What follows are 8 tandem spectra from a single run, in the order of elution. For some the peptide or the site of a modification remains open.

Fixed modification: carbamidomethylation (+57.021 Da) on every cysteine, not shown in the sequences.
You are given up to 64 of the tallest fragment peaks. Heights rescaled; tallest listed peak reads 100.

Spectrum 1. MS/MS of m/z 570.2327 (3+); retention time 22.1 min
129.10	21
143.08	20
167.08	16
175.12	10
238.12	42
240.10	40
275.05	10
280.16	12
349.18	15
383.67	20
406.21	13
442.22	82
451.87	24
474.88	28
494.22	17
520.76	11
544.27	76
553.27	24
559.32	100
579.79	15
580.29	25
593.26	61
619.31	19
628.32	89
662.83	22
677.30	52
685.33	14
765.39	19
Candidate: STS(+79.97)PAGQHHS(+79.97)PISSR
Probability correct: 0.65
Not ruled out: S(+79.97)TSPAGQHHS(+79.97)PISSR 0.25; ST(+79.97)SPAGQHHS(+79.97)PISSR 0.05
Peaks accounted for for the first candidate:
559.32 → y5
628.32 → y12-H3PO4++
544.27 → y10-H3PO4++
593.26 → y10++
677.30 → y12++
451.87 → y12+++
765.39 → y7-H3PO4
579.79 → y11-H3PO4++
349.18 → y3
280.16 → y5++
175.12 → y1

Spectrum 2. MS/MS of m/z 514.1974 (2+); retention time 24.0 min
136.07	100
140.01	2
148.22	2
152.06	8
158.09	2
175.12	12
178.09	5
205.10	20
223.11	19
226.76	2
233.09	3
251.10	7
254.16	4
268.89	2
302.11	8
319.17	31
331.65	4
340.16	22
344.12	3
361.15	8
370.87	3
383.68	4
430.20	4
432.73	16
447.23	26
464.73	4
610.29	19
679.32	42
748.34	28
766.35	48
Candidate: YSS(+79.97)YQGSR
Probability correct: 0.99
Peaks accounted for:
136.07 → imm Y
766.35 → y7-H3PO4
679.32 → y6-H3PO4
319.17 → y3
447.23 → y4
340.16 → y6-H3PO4++
610.29 → y5
223.11 → a2
175.12 → y1
251.10 → b2
383.68 → y7-H3PO4++
430.20 → y4-NH3
233.09 → b2-H2O
158.09 → y1-NH3

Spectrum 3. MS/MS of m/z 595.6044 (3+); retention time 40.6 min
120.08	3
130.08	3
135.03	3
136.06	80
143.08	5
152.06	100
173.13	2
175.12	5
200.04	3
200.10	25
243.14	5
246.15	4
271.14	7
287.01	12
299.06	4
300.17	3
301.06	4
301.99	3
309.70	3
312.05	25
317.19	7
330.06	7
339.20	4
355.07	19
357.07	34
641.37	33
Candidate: AAGALGSASSGS(+79.97)M(+15.99)PNLAAR
Probability correct: 0.25
Not ruled out: AAGALGSAS(+79.97)SGSM(+15.99)PNLAAR 0.25; AAGALGS(+79.97)ASSGSM(+15.99)PNLAAR 0.20; AAGALGSASS(+79.97)GSM(+15.99)PNLAAR 0.20
Peaks accounted for for the first candidate:
641.37 → y6
200.10 → b3
317.19 → y3
271.14 → b4
243.14 → a4
175.12 → y1
143.08 → b2
246.15 → y2
300.17 → y3-NH3

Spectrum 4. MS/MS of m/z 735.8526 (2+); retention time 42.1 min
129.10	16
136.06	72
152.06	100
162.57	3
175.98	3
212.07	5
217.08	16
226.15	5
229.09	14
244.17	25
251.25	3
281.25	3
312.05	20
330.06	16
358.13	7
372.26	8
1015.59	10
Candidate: NNEVS(+79.97)FSQIKPK
Probability correct: 0.45
Not ruled out: NNEVSFS(+79.97)QIKPK 0.40
Peaks accounted for for the first candidate:
244.17 → y2
129.10 → y1-H2O
229.09 → b2
1015.59 → y9-H3PO4
372.26 → y3
358.13 → b3
212.07 → b2-NH3
226.15 → y2-H2O

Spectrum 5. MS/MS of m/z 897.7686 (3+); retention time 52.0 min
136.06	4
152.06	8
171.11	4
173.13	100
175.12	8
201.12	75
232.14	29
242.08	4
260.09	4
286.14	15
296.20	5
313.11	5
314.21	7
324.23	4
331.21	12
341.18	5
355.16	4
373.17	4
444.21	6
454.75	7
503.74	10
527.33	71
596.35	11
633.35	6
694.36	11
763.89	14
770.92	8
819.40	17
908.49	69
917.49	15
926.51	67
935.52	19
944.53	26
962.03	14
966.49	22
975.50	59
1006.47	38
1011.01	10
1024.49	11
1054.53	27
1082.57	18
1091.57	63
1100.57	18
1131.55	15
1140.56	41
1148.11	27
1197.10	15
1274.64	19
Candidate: SLLGDSAPTLHLNKGT(+79.97)PSQS(+79.97)PVVGR
Probability correct: 0.90
Peaks accounted for:
173.13 → a2
201.12 → b2
527.33 → y5
908.49 → y9-H3PO4
975.50 → y18-H3PO4++
1140.56 → y22-H3PO4++
1006.47 → y9
232.14 → y2
1054.53 → y20-H3PO4++
286.14 → internal LGD
1197.10 → y23-H3PO4++
331.21 → y3
1024.49 → y18++
596.35 → y6-H3PO4
1011.01 → y19-H3PO4++
503.74 → y9++
175.12 → y1
314.21 → b3
454.75 → y9-H3PO4++
296.20 → b3-H2O
373.17 → internal LGDS
260.09 → internal GDS
171.11 → internal LG
242.08 → internal GDS-H2O

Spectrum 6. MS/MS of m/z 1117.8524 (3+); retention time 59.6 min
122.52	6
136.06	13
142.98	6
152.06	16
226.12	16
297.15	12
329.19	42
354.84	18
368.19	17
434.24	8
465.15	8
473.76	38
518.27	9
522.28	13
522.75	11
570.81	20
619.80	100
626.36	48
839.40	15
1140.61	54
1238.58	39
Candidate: TVCGS(+79.97)PLAAQPSPSAELPQAAPPPPGS(+79.97)PSLPGR
Probability correct: 0.40
Not ruled out: TVCGSPLAAQPS(+79.97)PSAELPQAAPPPPGS(+79.97)PSLPGR 0.10; T(+79.97)VCGSPLAAQPSPSAELPQAAPPPPGS(+79.97)PSLPGR 0.05; other 0.45
Peaks accounted for for the first candidate:
619.80 → y12++
1140.61 → y12-H3PO4
626.36 → y6
329.19 → y3
1238.58 → y12
473.76 → y10-H3PO4++
570.81 → y12-H3PO4++
368.19 → internal AAQP
226.12 → internal QP
839.40 → b9-H3PO4
522.28 → y11-H3PO4++
297.15 → internal AQP
522.75 → y10++

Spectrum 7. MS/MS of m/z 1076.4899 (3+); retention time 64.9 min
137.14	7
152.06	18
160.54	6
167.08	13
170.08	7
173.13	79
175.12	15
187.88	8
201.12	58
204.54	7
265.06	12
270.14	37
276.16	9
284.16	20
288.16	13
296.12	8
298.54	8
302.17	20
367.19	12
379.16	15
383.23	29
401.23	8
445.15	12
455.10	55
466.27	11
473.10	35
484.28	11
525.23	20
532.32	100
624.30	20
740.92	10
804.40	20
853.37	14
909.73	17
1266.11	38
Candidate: TVSLTPS(+79.97)PTTQVETPDLVDHDNTS(+79.97)PLFR
Probability correct: 0.30
Not ruled out: TVSLTPSPTTQVET(+79.97)PDLVDHDNTS(+79.97)PLFR 0.10; other 0.60
Peaks accounted for for the first candidate:
532.32 → y4
173.13 → a2
201.12 → b2
270.14 → b3-H2O
383.23 → b4-H2O
284.16 → internal SLT-H2O
302.17 → internal SLT
804.40 → y14-H3PO4++
175.12 → y1
853.37 → y14++
288.16 → b3
265.06 → internal PS(+79.97)
401.23 → b4

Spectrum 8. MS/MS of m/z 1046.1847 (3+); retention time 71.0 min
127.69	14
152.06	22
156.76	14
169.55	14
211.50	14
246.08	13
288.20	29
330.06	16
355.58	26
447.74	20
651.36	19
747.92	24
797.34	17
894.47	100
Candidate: ASGSFAPISQTPPSFS(+79.97)PPPPLVPPAPEDLR
Probability correct: 0.20
Not ruled out: ASGSFAPISQT(+79.97)PPSFSPPPPLVPPAPEDLR 0.15; ASGS(+79.97)FAPISQTPPSFSPPPPLVPPAPEDLR 0.05; AS(+79.97)GSFAPISQTPPSFSPPPPLVPPAPEDLR 0.05; other 0.55
Peaks accounted for for the first candidate:
894.47 → y8
288.20 → y2
747.92 → y14++
447.74 → y8++

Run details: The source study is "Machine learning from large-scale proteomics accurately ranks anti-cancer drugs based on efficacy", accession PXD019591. This one is from Homo sapiens. Recorded for this sample: material: cancer cell line. The proteins had been digested by trypsin. Run on Q Exactive Plus.